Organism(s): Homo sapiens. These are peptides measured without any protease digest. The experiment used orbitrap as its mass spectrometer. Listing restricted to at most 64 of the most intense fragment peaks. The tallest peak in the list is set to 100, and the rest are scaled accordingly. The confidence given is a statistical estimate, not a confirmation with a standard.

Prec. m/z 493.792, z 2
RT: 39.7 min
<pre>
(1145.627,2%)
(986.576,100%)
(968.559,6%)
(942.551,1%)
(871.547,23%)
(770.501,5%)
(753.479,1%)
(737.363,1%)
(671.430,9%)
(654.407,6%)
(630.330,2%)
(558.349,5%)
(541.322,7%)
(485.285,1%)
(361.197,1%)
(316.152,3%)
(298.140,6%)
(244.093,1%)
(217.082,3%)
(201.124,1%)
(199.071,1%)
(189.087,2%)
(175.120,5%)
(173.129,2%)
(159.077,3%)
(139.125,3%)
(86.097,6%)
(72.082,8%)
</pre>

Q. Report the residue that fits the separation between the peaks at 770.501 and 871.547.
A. The gap is 101.046, which matches threonine (T), residue mass 101.048.

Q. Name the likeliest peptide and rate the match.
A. DTVIGGRLR
Est. probability: 0.95
Competing matches: none

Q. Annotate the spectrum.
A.
| m/z | ion |
|---|---|
| 175.120 | y1 |
| 558.349 | y5 |
| 671.430 | y6 |
| 770.501 | y7 |
| 871.547 | y8 |
| 217.082 | b2 |
| 316.152 | b3 |
| 541.322 | y5-NH3 |
| 654.407 | y6-NH3 |
| 753.479 | y7-NH3 |
| 199.071 | b2-H2O |
| 298.140 | b3-H2O |
| 189.087 | a2 |
| 986.576 | parent |
| 173.129 | internal TV-CO |
| 201.124 | internal TV |
| 72.082 | immonium V |
| 86.097 | immonium L/I |

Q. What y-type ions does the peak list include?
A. y1, y5, y6, y7 and y8.

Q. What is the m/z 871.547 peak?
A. The peak at m/z 871.547 is the ion y8, which here means the last 8 residues (TVIGGRLR), charge 1+.